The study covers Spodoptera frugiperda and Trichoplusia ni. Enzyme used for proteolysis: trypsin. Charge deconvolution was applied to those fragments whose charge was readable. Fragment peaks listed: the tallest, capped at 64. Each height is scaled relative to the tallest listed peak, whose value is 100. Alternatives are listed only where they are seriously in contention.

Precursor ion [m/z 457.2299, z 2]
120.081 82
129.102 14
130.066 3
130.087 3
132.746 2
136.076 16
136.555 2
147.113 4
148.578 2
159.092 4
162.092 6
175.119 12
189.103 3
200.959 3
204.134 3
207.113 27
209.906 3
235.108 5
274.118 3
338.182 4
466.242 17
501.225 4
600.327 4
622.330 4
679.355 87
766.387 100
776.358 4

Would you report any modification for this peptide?
No, nothing to report.

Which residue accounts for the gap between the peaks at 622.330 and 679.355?
Peak-to-peak difference 57.025; matches glycine (G), residue mass 57.021.

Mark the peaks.
y1 (175.119), y2 (338.182), y3 (466.242), y5 (622.330), y6 (679.355), y7 (766.387), b2 (235.108), b3-H2O (274.118), a2 (207.113), F immonium (120.081), Y immonium (136.076)

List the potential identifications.
1. FSGGVQYR (very strong, 99%)